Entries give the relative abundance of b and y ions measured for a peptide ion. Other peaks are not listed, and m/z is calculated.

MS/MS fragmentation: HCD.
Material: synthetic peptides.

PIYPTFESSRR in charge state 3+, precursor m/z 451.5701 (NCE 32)
175.119:14.7 = y(1)
211.144:21.9 = b(2)
253.146:3.6 = y(4)++
317.667:0.3 = y(5)++
331.220:0.3 = y(2)
374.207:2.8 = b(3)
391.201:3.1 = y(6)++
418.252:1.0 = y(3)
441.725:7.7 = y(7)++
490.251:93.3 = y(8)++
505.284:4.6 = y(4)
571.783:100.0 = y(9)++
628.325:32.5 = y(10)++
634.327:2.8 = y(5)
781.395:3.7 = y(6)
882.443:4.2 = y(7)
979.496:4.7 = y(8)

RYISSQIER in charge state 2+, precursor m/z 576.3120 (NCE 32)
175.119:100.0 = y(1)
304.162:5.0 = y(2)
304.164:5.0 = b(5)++
320.172:4.2 = b(2)
417.246:4.5 = y(3)
433.256:6.2 = b(3)
520.288:7.3 = b(4)
545.304:4.6 = y(4)
607.320:11.8 = b(5)
632.336:6.5 = y(5)
719.368:31.5 = y(6)
735.378:51.6 = b(6)
832.452:38.6 = y(7)
848.462:25.1 = b(7)
977.505:57.4 = b(8)
995.516:63.5 = y(8)

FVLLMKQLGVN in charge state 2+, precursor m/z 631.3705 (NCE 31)
133.061:44.8 = y(1)
232.129:6.9 = y(2)
247.144:100.0 = b(2)
289.151:5.5 = y(3)
360.228:48.5 = b(3)
402.235:4.2 = y(4)
451.760:1.3 = y(8)++
473.312:10.6 = b(4)
530.293:5.9 = y(5)
604.353:4.5 = b(5)
658.388:25.1 = y(6)
789.429:39.9 = y(7)
860.506:6.8 = b(7)
902.513:27.7 = y(8)
973.590:6.0 = b(8)
1015.597:38.1 = y(9)
1030.612:15.3 = b(9)
1129.680:5.9 = b(10)

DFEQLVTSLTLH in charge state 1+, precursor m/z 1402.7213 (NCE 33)
156.077:49.2 = y(1)
263.103:13.0 = b(2)
269.161:21.0 = y(2)
370.208:29.1 = y(3)
392.145:23.6 = b(3)
483.293:19.0 = y(4)
520.204:64.3 = b(4)
570.325:33.9 = y(5)
633.288:100.0 = b(5)
671.372:47.8 = y(6)
732.356:63.4 = b(6)
770.441:16.2 = y(7)
833.404:21.6 = b(7)
883.525:6.1 = y(8)
920.436:9.2 = b(8)
1011.583:3.0 = y(9)
1033.520:3.3 = b(9)
1134.568:5.1 = b(10)
1140.626:1.2 = y(10)
1287.694:2.4 = y(11)

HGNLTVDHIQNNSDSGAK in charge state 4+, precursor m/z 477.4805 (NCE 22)
147.113:3.1 = y(1)
181.605:1.2 = y(4)++
195.088:3.3 = b(2)
218.150:0.9 = y(2)
262.135:25.8 = b(5)++
275.171:6.4 = y(3)
282.635:4.9 = y(6)++
309.131:17.5 = b(3)
339.656:2.7 = y(7)++
362.203:27.1 = y(4)
372.525:1.1 = b(10)+++
396.678:1.2 = y(8)++
410.539:2.5 = b(11)+++
422.215:50.0 = b(4)
437.712:5.3 = b(8)++
448.553:11.3 = b(12)+++
462.220:6.3 = y(13)+++
477.230:100.0 = y(5)
477.564:38.5 = b(13)+++
494.254:10.6 = b(9)++
523.262:11.8 = b(5)
558.283:44.7 = b(10)++
564.262:47.4 = y(6)
585.779:1.3 = y(11)++
615.305:47.1 = b(11)++
643.292:12.5 = y(12)++
672.326:33.2 = b(12)++
678.305:7.7 = y(7)
692.826:52.2 = y(13)++
737.358:1.5 = b(7)
743.350:6.8 = y(14)++
792.348:4.3 = y(8)
920.407:1.3 = y(9)

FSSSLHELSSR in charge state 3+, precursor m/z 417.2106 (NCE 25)
175.119:1.4 = y(1)
235.108:9.2 = b(2)
262.151:1.3 = y(2)
330.161:1.0 = b(6)++
349.183:4.6 = y(3)
364.688:19.0 = y(6)++
394.682:0.7 = b(7)++
421.230:7.8 = y(7)++
462.267:9.1 = y(4)
464.746:10.3 = y(8)++
508.262:66.6 = y(9)++
551.778:100.0 = y(10)++
591.310:17.3 = y(5)
659.315:0.3 = b(6)
728.369:13.8 = y(6)
841.453:1.5 = y(7)
928.485:1.3 = y(8)

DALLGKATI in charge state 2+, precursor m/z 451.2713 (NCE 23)
132.102:42.8 = y(1)
187.071:23.8 = b(2)
300.155:50.3 = b(3)
358.239:19.7 = y(7)++
413.239:12.8 = b(4)
489.303:100.0 = y(5)
602.387:64.7 = y(6)
669.393:9.5 = b(7)
715.471:30.8 = y(7)
770.441:25.3 = b(8)

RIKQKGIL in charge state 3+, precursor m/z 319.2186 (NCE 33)
132.102:100.0 = y(1)
270.192:41.4 = b(2)
327.724:20.1 = b(5)++
356.235:56.7 = b(6)++
398.287:39.8 = b(3)
412.777:15.7 = b(7)++
430.302:9.0 = y(4)
526.346:29.1 = b(4)
654.441:26.7 = b(5)
711.462:25.7 = b(6)

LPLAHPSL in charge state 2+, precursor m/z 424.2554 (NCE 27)
110.071:2.8 = immonium H
132.102:1.4 = y(1)
211.144:8.9 = b(2)
219.134:3.1 = y(2)
316.187:27.9 = y(3)
319.187:0.3 = y(6)++
324.228:0.8 = b(3)
358.708:12.2 = b(7)++
367.713:100.0 = y(7)++
395.265:0.8 = b(4)
453.246:3.5 = y(4)
524.283:10.1 = y(5)
532.324:4.6 = b(5)
637.367:23.4 = y(6)
716.409:1.7 = b(7)
734.420:36.1 = y(7)

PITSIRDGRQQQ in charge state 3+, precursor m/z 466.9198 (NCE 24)
147.076:2.2 = y(1)
211.144:17.9 = b(2)
275.135:0.3 = y(2)
312.192:1.9 = b(3)
334.708:0.6 = b(6)++
392.222:0.4 = b(7)++
399.224:0.3 = b(4)
444.226:0.5 = y(7)++
498.783:0.2 = b(9)++
500.768:1.1 = y(8)++
512.308:0.1 = b(5)
544.284:6.9 = y(9)++
562.812:0.3 = b(10)++
594.808:100.0 = y(10)++
616.316:0.9 = y(5)
626.841:1.0 = b(11)++
651.350:29.3 = y(11)++
731.343:0.3 = y(6)

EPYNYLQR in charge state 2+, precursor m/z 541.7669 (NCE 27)
175.119:45.9 = y(1)
227.103:2.4 = b(2)
303.178:82.8 = y(2)
347.188:1.0 = y(5)++
416.262:100.0 = y(3)
428.719:15.9 = y(6)++
477.246:22.7 = y(7)++
579.325:84.5 = y(4)
693.368:77.3 = y(5)
856.431:51.2 = y(6)
953.484:1.2 = y(7)

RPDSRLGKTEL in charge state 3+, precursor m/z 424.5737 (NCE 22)
132.102:5.2 = y(1)
306.664:1.2 = b(5)++
369.188:55.7 = b(3)
391.717:1.1 = b(7)++
452.267:100.0 = y(8)++
455.764:4.1 = b(8)++
506.288:1.8 = b(9)++
509.780:2.5 = y(9)++
558.306:2.7 = y(10)++
570.810:14.9 = b(10)++
660.393:1.3 = y(6)

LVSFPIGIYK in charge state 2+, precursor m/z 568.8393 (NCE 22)
147.113:0.9 = y(1)
213.160:57.3 = b(2)
300.192:8.0 = b(3)
310.176:3.3 = y(2)
345.713:3.6 = y(6)++
423.260:0.3 = y(3)
447.260:1.8 = b(4)
462.763:2.5 = y(8)++
480.282:1.5 = y(4)
512.297:2.1 = y(9)++
544.313:0.3 = b(5)
593.366:0.8 = y(5)
657.397:0.2 = b(6)
690.419:27.3 = y(6)
827.503:0.7 = b(8)
837.487:8.8 = y(7)
924.519:100.0 = y(8)
990.566:0.2 = b(9)
1023.587:3.5 = y(9)

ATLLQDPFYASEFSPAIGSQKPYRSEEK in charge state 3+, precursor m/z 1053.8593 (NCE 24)
147.113:1.2 = y(1)
173.092:9.3 = b(2)
276.155:1.9 = y(2)
286.176:50.3 = b(3)
399.260:44.5 = b(4)
492.230:1.2 = y(4)
518.775:1.0 = y(8)++
527.319:15.7 = b(5)
626.320:1.5 = y(10)++
642.346:40.3 = b(6)
654.831:9.4 = y(11)++
795.418:7.1 = y(14)++
838.934:6.5 = y(15)++
886.467:3.0 = b(8)
908.447:8.7 = y(7)
912.468:6.3 = y(16)++
976.989:4.3 = y(17)++
1020.505:18.4 = y(18)++
1036.542:2.2 = y(8)
1049.530:6.7 = b(9)
1056.024:26.0 = y(19)++
1120.567:2.4 = b(10)
1137.556:11.1 = y(20)++
1211.090:4.8 = y(21)++
1251.633:5.9 = y(10)
1259.616:100.0 = y(22)++
1317.130:48.5 = y(23)++
1381.159:32.7 = y(24)++
1421.738:1.6 = y(12)
1437.701:10.5 = y(25)++
1442.711:1.5 = b(26)++
1494.243:1.4 = y(26)++
1570.742:1.0 = b(14)
1589.828:2.4 = y(14)